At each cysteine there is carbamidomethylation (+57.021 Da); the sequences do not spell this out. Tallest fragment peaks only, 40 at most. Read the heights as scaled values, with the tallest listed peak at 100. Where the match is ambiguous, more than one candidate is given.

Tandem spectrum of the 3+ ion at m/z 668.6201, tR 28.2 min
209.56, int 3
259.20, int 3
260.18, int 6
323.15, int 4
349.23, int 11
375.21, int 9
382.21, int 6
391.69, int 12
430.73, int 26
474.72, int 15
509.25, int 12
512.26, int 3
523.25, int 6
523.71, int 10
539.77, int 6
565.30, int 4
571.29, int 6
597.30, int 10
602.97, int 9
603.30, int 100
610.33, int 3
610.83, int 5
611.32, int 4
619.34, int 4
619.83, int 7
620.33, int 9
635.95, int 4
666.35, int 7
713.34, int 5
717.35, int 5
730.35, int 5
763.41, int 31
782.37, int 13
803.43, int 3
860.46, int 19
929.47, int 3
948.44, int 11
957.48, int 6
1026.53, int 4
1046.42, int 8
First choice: R(+6)PDHSGGS(ph)PS(ph)PPTSEPAR(+6) (98%)
PTMs: a heavy SILAC label on R1, phosphorylation on S8, phosphorylation on S10 and a heavy SILAC label on R18 | Formula: C63[13C]12H120N26O34P2 | Theoretical neutral mass: 2002.8338 Da | Precursor error: +2.3 ppm | Intensity explained: 43% | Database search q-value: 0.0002 | Protein match: Smad nuclear-interacting protein 1 (SNIP1, Q8TAD8) | Species: Homo sapiens | Stretches of unproven order: R1-P2, S5-G7, S8-S10, T13-E15, P16-R18
What each peak is: y7 at 763.41; y8++ at 430.73; y8 at 860.46; b8-H3PO4 at 782.37; b8-H3PO4++ at 391.69; y3 at 349.23; b10-H3PO4++ at 523.71; b3 at 375.21; b10-H3PO4 at 1046.42; y6 at 666.35; b2 at 260.18; y7++ at 382.21; b7 at 713.34; precursor-H3PO4+++ at 635.95; y10-H3PO4 at 1026.53; y9-H3PO4 at 929.47; b4 at 512.26

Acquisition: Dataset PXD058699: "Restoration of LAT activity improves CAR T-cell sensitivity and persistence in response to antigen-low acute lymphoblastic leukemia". Sample: Homo sapiens. Conditions of this sample: strain: Jurkat (CD22BBz CAR clone) co-incubated with NALM6; material: cells; time: 15 min co-incubation; extract: phosphopeptides (TiO2 and Fe-NTA enrichment); fraction: high pH fraction 11. The peptides come from proteins digested with trypsin. Fragmentation by HCD; spectra measured on Q Exactive HF-X.